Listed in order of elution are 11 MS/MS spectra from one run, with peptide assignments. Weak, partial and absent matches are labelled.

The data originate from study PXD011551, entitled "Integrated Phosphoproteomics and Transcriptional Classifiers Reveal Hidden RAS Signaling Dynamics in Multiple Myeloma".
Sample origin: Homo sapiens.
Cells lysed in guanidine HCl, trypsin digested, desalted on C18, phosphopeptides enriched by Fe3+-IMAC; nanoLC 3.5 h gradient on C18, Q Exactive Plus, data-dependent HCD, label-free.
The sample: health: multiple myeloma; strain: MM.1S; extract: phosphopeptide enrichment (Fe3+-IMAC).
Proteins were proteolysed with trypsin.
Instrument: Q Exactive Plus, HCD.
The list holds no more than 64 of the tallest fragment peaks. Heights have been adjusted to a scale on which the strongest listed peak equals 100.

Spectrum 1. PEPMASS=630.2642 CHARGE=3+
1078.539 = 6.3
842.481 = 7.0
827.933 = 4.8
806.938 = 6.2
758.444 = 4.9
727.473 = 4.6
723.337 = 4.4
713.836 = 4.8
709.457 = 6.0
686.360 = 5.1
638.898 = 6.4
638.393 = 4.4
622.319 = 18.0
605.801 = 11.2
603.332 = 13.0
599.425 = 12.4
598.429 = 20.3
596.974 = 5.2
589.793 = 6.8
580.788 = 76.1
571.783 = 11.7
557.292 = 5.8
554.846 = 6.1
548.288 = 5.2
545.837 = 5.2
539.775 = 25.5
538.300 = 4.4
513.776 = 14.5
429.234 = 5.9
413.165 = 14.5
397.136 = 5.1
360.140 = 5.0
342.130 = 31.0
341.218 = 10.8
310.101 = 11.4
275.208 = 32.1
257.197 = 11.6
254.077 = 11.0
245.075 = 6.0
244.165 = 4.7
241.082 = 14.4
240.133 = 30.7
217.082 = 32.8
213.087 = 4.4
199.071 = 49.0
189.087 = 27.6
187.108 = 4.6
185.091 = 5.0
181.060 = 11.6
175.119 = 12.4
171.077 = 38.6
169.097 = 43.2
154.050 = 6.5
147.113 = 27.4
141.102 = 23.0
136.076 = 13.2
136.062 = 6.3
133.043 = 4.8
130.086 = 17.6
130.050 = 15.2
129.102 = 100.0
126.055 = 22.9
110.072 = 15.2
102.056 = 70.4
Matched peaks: 147.113 is y1; 275.208 is y2; 598.429 is y5; 727.473 is y6; 217.082 is b2; 129.102 is y1-H2O; 130.086 is y1-NH3; 257.197 is y2-H2O; 709.457 is y6-H2O; 513.776 is y9-H3PO4^2; 557.292 is y10-H3PO4^2; 199.071 is b2-H2O; 102.056 is a1; 189.087 is a2; 342.130 is internal-DEP
What it could be:
1. ESESEDSS[Phospho]DDEPLIKK via the M+1 peak | 0.80
2. ESESEDS[Phospho]SDDEPLIKK via the M+1 peak | 0.05
These differ only in where the modification sits.

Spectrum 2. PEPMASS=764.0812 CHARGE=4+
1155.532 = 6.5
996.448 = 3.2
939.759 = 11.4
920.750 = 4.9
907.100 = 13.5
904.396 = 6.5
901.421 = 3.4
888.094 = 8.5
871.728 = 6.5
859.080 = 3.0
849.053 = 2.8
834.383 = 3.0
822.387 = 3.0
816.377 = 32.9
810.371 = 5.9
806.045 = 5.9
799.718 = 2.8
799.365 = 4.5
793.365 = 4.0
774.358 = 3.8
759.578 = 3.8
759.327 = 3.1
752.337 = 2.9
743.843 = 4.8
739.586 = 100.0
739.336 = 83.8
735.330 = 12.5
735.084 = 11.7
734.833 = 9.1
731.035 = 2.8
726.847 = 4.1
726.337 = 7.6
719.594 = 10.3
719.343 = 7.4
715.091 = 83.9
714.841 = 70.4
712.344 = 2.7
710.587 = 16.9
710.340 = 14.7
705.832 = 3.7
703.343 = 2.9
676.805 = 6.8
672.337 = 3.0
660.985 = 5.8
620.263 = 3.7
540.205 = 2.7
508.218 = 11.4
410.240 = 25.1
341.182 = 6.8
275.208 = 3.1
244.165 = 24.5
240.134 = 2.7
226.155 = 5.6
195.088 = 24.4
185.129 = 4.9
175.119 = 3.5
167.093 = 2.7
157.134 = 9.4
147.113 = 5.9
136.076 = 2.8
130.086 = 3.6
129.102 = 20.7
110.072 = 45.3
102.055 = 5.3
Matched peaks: 147.113 is y1; 244.165 is y2; 508.218 is y4; 195.088 is b2; 540.205 is b5; 620.263 is b11^2; 676.805 is b12^2; 726.337 is b13^2; 660.985 is b19^3; 712.344 is b21^3; 774.358 is b23^3; 793.365 is b24^3; 129.102 is y1-H2O; 130.086 is y1-NH3; 226.155 is y2-H2O; 410.240 is y4-H3PO4; 752.337 is y16-H3PO4^2; 904.396 is b18-NH3^2; 167.093 is a2; 739.336 is parent-H3PO4^4; 759.327 is parent-H2O^4; 759.578 is parent-NH3^4; 102.055 is E immonium; 110.072 is H immonium; 739.586 is parent-H3PO4^4+i
What it could be:
1. HGSEEARPQSC[Carbamidomethyl]LVGSATGRPGGEGS[Phospho]PS[Phospho]PK via the M+1 peak | 0.50
2. HGSEEARPQSC[Carbamidomethyl]LVGS[Phospho]ATGRPGGEGSPS[Phospho]PK via the M+1 peak | 0.30
3. HGSEEARPQSC[Carbamidomethyl]LVGSAT[Phospho]GRPGGEGSPS[Phospho]PK via the M+1 peak | 0.10
These differ only in where the modification sits.

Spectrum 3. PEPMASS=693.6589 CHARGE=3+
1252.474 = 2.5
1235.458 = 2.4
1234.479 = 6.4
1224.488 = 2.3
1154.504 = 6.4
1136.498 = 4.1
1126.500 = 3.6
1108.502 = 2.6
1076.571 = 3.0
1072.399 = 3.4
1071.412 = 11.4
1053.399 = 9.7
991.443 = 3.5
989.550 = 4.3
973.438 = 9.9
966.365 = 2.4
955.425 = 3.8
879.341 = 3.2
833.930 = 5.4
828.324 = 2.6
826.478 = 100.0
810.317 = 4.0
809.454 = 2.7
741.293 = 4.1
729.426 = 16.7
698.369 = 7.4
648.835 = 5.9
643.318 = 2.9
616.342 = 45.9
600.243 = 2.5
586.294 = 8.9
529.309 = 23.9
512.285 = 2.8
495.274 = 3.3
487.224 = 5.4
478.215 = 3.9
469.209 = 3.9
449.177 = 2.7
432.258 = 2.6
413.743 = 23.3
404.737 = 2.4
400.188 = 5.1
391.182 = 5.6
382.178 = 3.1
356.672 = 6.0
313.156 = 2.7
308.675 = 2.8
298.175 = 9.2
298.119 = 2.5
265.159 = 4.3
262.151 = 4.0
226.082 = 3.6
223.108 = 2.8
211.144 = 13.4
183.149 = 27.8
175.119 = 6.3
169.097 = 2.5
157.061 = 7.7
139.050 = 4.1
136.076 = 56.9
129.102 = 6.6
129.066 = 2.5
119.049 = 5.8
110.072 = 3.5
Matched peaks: 175.119 is y1; 262.151 is y2; 432.258 is y4; 529.309 is y5; 265.159 is y5^2; 616.342 is y6; 308.675 is y6^2; 729.426 is y7; 826.478 is y8; 413.743 is y8^2; 989.550 is y9; 495.274 is y9^2; 1076.571 is y10; 741.293 is b7; 828.324 is b8; 1252.474 is b12; 512.285 is y5-NH3; 809.454 is y8-NH3; 404.737 is y8-H2O^2; 487.224 is b5-H3PO4; 586.294 is b6-H3PO4; 643.318 is b7-H3PO4; 810.317 is b8-H2O; 449.177 is b9-H2O^2; 991.443 is b11-H3PO4; 1071.412 is b11-H2O; 1072.399 is b11-NH3; 1154.504 is b12-H3PO4; 1234.479 is b12-H2O; 1235.458 is b12-NH3; 1224.488 is a12; 169.097 is internal-PA; 183.149 is internal-PI-CO; 211.144 is internal-PI; 298.175 is internal-PIS; 136.076 is Y immonium
What it could be:
1. SRS[Phospho]SSVGSSSSYPISPAVSR via the M+1 peak | 0.30
2. S[Phospho]RSSSVGSSSSYPISPAVSR via the M+1 peak | 0.25
3. SRSS[Phospho]SVGSSSSYPISPAVSR via the M+1 peak | 0.25
4. SRSSS[Phospho]VGSSSSYPISPAVSR via the M+1 peak | 0.20
These differ only in where the modification sits.

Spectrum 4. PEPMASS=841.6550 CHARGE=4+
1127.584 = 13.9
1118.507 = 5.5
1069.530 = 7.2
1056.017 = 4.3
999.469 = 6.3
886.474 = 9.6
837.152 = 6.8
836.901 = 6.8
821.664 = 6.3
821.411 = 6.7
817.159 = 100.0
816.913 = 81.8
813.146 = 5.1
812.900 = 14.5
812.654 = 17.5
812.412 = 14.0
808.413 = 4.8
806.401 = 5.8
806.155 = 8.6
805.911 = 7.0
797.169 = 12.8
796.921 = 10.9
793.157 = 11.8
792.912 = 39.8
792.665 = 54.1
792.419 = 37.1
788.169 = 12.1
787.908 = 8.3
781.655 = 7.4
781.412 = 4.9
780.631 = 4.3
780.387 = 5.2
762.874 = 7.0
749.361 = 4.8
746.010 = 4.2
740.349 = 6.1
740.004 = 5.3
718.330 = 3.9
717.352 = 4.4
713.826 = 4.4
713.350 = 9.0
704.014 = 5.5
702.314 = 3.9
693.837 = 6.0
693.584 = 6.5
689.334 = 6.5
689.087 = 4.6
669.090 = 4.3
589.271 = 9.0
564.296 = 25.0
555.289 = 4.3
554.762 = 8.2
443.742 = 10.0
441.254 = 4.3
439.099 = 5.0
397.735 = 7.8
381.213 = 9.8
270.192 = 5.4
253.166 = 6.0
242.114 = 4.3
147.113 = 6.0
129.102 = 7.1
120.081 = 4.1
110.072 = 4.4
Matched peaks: 147.113 is y1; 381.213 is y3; 886.474 is y8; 443.742 is y8^2; 1127.584 is y11; 564.296 is y11^2; 270.192 is b2; 554.762 is b9^2; 1118.507 is b19^2; 746.010 is b19^3; 129.102 is y1-H2O; 555.289 is y11-H2O^2; 253.166 is b2-NH3; 397.735 is b7-H3PO4^2; 441.254 is b8-H3PO4^2; 589.271 is b10-H3PO4^2; 1069.530 is b19-H3PO4^2; 816.913 is parent-H3PO4^4; 836.901 is parent-H2O^4; 837.152 is parent-NH3^4; 242.114 is internal-PGS; 110.072 is H immonium; 817.159 is parent-H3PO4^4+i
What it could be:
1. LRPTRTS[Phospho]SES[Phospho]IYSRPGSSIPGSPGHTIYAK via the M+1 peak | 0.25
2. LRPT[Phospho]RTSSES[Phospho]IYSRPGSSIPGSPGHTIYAK via the M+1 peak | 0.10
3. LRPTRT[Phospho]SSES[Phospho]IYSRPGSSIPGSPGHTIYAK via the M+1 peak | 0.10
4. LRPTRTSS[Phospho]ES[Phospho]IYSRPGSSIPGSPGHTIYAK via the M+1 peak | 0.10
5. another sequence or form | 0.45
These differ only in where the modification sits.

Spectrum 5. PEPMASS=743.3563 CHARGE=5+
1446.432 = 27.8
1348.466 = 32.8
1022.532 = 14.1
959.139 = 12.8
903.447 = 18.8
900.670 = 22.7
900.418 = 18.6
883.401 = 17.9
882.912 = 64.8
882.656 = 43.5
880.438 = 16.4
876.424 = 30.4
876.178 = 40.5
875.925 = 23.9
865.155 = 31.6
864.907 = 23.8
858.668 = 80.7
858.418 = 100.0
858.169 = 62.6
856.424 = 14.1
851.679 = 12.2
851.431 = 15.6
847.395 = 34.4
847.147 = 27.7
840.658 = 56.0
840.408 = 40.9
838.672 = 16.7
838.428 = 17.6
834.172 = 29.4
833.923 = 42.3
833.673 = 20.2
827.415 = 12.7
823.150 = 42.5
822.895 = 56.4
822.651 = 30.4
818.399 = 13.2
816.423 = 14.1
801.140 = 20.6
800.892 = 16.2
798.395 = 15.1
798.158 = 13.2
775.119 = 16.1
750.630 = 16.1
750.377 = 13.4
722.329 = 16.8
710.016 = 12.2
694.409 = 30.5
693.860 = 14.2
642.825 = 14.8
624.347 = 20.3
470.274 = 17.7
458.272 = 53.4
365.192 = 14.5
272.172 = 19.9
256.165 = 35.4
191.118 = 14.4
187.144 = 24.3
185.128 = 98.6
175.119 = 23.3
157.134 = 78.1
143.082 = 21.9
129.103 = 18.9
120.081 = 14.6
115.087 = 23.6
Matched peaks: 175.119 is y1; 458.272 is y4; 722.329 is y6; 185.128 is b2; 256.165 is b3; 624.347 is y6-H3PO4; 157.134 is a2
What it could be:
1. IAAASSDLYLRPGSEQPGRPGSHGYVRS[Phospho]PS[Phospho]PSVR via the M+1 peak | 0.40
2. IAAASSDLYLRPGSEQPGRPGS[Phospho]HGYVRSPS[Phospho]PSVR via the M+1 peak | 0.10
3. another sequence or form | 0.50
These differ only in where the modification sits.

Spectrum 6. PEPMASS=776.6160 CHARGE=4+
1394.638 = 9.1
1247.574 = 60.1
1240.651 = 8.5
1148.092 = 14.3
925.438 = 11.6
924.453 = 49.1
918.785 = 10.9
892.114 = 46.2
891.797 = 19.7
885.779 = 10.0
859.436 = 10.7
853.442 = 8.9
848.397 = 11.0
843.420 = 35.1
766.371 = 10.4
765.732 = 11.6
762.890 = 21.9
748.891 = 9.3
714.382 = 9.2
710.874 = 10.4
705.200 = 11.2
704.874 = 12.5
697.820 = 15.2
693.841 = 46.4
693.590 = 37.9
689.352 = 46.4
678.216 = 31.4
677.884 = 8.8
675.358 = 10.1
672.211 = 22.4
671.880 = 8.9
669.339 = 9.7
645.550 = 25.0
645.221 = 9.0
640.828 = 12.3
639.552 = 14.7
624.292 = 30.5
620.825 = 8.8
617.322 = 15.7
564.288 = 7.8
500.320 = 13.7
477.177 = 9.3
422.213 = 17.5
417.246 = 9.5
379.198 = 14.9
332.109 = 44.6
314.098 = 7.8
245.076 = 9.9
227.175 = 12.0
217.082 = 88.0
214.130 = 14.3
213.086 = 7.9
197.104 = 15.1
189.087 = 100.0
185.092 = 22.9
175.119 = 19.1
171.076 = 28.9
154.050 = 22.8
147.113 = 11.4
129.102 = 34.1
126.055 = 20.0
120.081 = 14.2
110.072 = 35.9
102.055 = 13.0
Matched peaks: 147.113 is y1; 848.397 is y7; 1247.574 is y11; 624.292 is y11^2; 1394.638 is y12; 697.820 is y12^2; 1148.092 is y20^2; 765.732 is y20^3; 924.453 is y24^3; 693.590 is y24^4; 217.082 is b2; 332.109 is b3; 129.102 is y1-H2O; 314.098 is b3-H2O; 189.087 is a2; 185.092 is internal-PS; 213.086 is internal-DP; 214.130 is internal-RG; 227.175 is internal-LL; 245.076 is internal-ED; 477.177 is internal-PPTT[Phospho]; 102.055 is E immonium; 110.072 is H immonium; 120.081 is F immonium; 693.841 is y24^4+i
What it could be:
1. SEDPPTT[Phospho]PIRGNLLHFPSSQGEEEKEK via the M+1 peak | 0.75
2. SEDPPT[Phospho]TPIRGNLLHFPSSQGEEEKEK via the M+1 peak | 0.15
These differ only in where the modification sits.

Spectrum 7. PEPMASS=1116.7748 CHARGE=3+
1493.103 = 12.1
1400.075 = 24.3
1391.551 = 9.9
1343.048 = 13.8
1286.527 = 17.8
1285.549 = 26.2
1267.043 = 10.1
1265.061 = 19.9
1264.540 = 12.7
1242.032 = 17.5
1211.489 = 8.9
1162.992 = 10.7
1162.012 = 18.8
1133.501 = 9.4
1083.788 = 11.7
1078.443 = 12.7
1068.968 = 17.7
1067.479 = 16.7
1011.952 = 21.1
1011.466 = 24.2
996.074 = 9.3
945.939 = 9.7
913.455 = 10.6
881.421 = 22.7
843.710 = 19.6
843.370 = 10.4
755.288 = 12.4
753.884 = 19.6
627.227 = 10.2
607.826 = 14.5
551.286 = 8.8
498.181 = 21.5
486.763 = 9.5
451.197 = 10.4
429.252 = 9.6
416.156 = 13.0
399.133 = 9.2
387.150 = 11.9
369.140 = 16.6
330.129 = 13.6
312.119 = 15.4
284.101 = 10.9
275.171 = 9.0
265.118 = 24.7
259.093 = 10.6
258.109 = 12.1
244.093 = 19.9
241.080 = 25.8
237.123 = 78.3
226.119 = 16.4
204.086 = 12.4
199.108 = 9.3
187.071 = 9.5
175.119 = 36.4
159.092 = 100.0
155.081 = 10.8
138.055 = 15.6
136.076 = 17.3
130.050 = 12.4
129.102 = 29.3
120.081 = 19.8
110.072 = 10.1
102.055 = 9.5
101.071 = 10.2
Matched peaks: 175.119 is y1; 429.252 is y7^2; 486.763 is y8^2; 551.286 is y9^2; 607.826 is y10^2; 753.884 is y12^2; 265.118 is b2; 451.197 is b3; 881.421 is y15-H3PO4^2; 945.939 is y16-H3PO4^2; 1011.466 is y17-H3PO4^2; 1068.968 is y18-H3PO4^2; 1133.501 is y19-H3PO4^2; 1162.012 is y20-H3PO4^2; 1242.032 is y21-H3PO4^2; 1285.549 is y22-H3PO4^2; 1343.048 is y23-H3PO4^2; 1400.075 is y24-H3PO4^2; 1493.103 is y25-H3PO4^2; 237.123 is a2; 1083.788 is parent-H3PO4^3; 187.071 is internal-GE; 416.156 is internal-WND; 102.055 is E immonium; 136.076 is Y immonium; 159.092 is W immonium
What it could be:
1. TYWNDSC[Carbamidomethyl]GEDMEAS[Phospho]DYELEDETRPAKR via the M+1 peak | 0.95
Calculated mass: 3346.3068 Da
Backbone bonds with an ion: 8 of 26
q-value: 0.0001

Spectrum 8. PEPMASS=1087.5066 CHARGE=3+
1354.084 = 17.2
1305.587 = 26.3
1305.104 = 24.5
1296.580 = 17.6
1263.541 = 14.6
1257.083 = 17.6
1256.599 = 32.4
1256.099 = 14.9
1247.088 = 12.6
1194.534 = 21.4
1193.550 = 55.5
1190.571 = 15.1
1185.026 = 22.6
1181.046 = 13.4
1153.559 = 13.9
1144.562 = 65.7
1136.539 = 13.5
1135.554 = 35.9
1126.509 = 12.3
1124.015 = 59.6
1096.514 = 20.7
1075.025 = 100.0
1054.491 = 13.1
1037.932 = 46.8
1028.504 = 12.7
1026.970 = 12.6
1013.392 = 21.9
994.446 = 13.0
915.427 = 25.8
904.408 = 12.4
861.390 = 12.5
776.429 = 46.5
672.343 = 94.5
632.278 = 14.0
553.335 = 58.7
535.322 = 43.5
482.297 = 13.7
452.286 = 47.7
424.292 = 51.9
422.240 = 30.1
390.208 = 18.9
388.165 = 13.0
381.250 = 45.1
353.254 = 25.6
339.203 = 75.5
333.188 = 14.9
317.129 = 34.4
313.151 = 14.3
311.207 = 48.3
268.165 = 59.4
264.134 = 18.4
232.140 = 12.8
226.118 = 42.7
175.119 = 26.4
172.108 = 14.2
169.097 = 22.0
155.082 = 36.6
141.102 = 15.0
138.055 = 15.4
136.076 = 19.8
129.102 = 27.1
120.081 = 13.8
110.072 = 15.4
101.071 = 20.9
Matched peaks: 175.119 is y1; 232.140 is y2; 333.188 is y3; 672.343 is y6; 1263.541 is y11; 632.278 is y11^2; 1193.550 is y21^2; 1354.084 is y24^2; 169.097 is b2; 226.118 is b3; 339.203 is b4; 452.286 is b5; 553.335 is b6; 915.427 is y9-H3PO4; 1028.504 is y10-H3PO4; 1144.562 is y21-H3PO4^2; 1185.026 is y21-NH3^2; 1305.104 is y24-H3PO4^2; 535.322 is b6-H2O; 776.429 is b9-H3PO4; 141.102 is a2; 311.207 is a4; 424.292 is a5; 155.082 is internal-PG; 268.165 is internal-PGL; 381.250 is internal-PGLI; 482.297 is internal-PGLIT; 101.071 is Q immonium; 110.072 is H immonium; 136.076 is Y immonium
What it could be:
1. APGLITPGS[Phospho]PPPAQQNQYVHISSS[Phospho]PQNTGR via the M+1 peak | 0.55
2. APGLITPGS[Phospho]PPPAQQNQYVHIS[Phospho]SSPQNTGR via the M+1 peak | 0.20
3. APGLITPGS[Phospho]PPPAQQNQYVHISS[Phospho]SPQNTGR via the M+1 peak | 0.15
These differ only in where the modification sits.

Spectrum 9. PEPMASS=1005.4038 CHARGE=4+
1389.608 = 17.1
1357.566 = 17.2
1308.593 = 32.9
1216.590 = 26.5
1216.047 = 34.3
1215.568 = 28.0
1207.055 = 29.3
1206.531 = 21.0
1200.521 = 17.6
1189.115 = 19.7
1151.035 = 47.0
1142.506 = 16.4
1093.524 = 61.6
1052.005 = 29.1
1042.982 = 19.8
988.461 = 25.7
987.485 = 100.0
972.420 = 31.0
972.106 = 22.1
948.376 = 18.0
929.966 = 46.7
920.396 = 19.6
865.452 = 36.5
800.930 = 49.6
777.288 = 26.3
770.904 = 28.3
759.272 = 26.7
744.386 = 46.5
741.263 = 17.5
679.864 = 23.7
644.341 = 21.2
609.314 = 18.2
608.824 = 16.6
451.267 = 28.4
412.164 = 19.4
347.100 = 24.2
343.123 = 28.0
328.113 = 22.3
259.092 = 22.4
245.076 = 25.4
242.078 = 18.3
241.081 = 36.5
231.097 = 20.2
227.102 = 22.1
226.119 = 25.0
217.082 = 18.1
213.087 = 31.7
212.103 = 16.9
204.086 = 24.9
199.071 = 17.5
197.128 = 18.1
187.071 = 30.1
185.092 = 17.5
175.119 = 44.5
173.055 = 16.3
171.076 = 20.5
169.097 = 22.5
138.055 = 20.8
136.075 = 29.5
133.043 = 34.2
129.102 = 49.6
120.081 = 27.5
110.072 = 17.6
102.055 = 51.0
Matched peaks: 175.119 is y1; 451.267 is y3; 608.824 is y10^2; 644.341 is y11^2; 679.864 is y12^2; 744.386 is y13^2; 800.930 is y14^2; 865.452 is y15^2; 929.966 is y16^2; 987.485 is y17^2; 1052.005 is y18^2; 1142.506 is y19^2; 1357.566 is y23^2; 173.055 is b2; 777.288 is b8; 1042.982 is y18-H2O^2; 1093.524 is y19-H3PO4^2; 1151.035 is y20-H3PO4^2; 1215.568 is y21-H3PO4^2; 1308.593 is y23-H3PO4^2; 242.078 is b3-H2O; 343.123 is b4-H2O; 759.272 is b8-H2O; 187.071 is internal-GE; 199.071 is internal-DT-H2O; 213.087 is internal-TE-H2O; 217.082 is internal-DT; 231.097 is internal-TE; 241.081 is internal-EE-H2O; 245.076 is internal-ED; 259.092 is internal-EE; 347.100 is internal-C[Carbamidomethyl]GE; 102.055 is E immonium; 110.072 is H immonium; 133.043 is C(cam) immonium; 136.075 is Y immonium
What it could be:
1. DGSTEDTASS[Phospho]LC[Carbamidomethyl]GEEDT[Phospho]EDEELEAAASHLNKDLYR via the M+1 peak | 0.40
2. DGS[Phospho]TEDTASSLC[Carbamidomethyl]GEEDT[Phospho]EDEELEAAASHLNKDLYR via the M+1 peak | 0.25
3. DGSTEDTAS[Phospho]SLC[Carbamidomethyl]GEEDT[Phospho]EDEELEAAASHLNKDLYR via the M+1 peak | 0.20
4. DGSTEDT[Phospho]ASSLC[Carbamidomethyl]GEEDT[Phospho]EDEELEAAASHLNKDLYR via the M+1 peak | 0.10
These differ only in where the modification sits.

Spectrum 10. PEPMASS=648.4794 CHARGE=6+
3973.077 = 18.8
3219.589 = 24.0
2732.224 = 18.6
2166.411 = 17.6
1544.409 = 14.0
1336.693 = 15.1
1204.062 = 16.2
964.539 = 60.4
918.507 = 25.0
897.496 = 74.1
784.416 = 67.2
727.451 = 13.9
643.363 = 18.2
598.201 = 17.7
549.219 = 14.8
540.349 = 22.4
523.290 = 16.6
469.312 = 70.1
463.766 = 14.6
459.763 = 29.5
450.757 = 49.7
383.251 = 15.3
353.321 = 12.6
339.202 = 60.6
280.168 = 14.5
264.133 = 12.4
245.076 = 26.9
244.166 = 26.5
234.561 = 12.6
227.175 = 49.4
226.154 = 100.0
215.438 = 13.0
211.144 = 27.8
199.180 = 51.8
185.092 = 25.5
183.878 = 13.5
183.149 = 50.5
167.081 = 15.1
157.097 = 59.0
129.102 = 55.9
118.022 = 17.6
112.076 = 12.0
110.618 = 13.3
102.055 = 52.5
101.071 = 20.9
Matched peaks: 244.166 is y2; 469.312 is y4; 540.349 is y5; 784.416 is y7; 897.496 is y8; 964.539 is y18^2; 643.363 is y18^3; 1336.693 is y25^2; 227.175 is b2; 129.102 is y1-H2O; 226.154 is y2-H2O; 199.180 is a2; 339.202 is internal-PLQ; 101.071 is Q immonium; 102.055 is E immonium
What it could be:
1. LLEDS[Phospho]DSEDEAAPS[Phospho]PLQPALRPNPTAILDEAPKPK via the M+1 peak | 0.25
2. LLEDSDS[Phospho]EDEAAPS[Phospho]PLQPALRPNPTAILDEAPKPK via the M+1 peak | 0.25
3. LLEDS[Phospho]DS[Phospho]EDEAAPSPLQPALRPNPTAILDEAPKPK via the M+1 peak | 0.10
4. another sequence or form | 0.40
These differ only in where the modification sits.

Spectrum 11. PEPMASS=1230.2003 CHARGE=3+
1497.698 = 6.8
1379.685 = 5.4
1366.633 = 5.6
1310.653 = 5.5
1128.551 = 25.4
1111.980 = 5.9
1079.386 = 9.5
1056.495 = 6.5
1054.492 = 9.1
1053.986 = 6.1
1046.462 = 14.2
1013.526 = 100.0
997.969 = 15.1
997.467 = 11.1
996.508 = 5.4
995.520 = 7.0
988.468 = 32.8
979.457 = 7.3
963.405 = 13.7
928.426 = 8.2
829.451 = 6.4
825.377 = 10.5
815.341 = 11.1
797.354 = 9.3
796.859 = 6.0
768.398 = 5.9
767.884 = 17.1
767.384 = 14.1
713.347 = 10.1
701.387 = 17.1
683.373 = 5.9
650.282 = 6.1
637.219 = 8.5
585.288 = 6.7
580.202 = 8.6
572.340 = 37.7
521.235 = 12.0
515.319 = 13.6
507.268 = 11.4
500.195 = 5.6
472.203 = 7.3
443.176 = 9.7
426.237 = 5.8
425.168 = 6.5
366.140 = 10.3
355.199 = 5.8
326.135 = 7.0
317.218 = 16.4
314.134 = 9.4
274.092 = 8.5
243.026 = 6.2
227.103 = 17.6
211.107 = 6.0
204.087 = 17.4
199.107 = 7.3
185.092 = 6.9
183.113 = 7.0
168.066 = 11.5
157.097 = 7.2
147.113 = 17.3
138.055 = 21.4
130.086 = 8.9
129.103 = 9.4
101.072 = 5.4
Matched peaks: 147.113 is y1; 317.218 is y3; 515.319 is y5; 572.340 is y6; 701.387 is y7; 829.451 is y8; 1013.526 is y10; 507.268 is y10^2; 1128.551 is y11; 796.859 is y15^2; 825.377 is y16^2; 1046.462 is y20^2; 1111.980 is y21^2; 815.341 is b8; 928.426 is b9; 1056.495 is b10; 129.103 is y1-H2O; 130.086 is y1-NH3; 683.373 is y7-H2O; 995.520 is y10-H2O; 996.508 is y10-NH3; 1310.653 is y13-H3PO4; 997.467 is y20-H3PO4^2; 211.107 is b2-H2O; 326.135 is b3-H2O; 1497.698 is b14-H3PO4; 157.097 is internal-PS-CO; 185.092 is internal-PS; 199.107 is internal-PT; 227.103 is internal-PE; 314.134 is internal-PES; 443.176 is internal-PESE; 472.203 is internal-PSTGE; 580.202 is internal-PSS[Phospho]LD; 585.288 is internal-PSTGEL; 101.072 is Q immonium; 797.354 is y15^2+i; 997.969 is y20-H3PO4^2+i
What it could be:
1. EVDPSTGELQS[Phospho]LQMPESEGPSS[Phospho]LDPSQEGPTGLK via the M+2 peak | 0.75
2. EVDPSTGELQS[Phospho]LQMPESEGPS[Phospho]SLDPSQEGPTGLK via the M+2 peak | 0.15
These differ only in where the modification sits.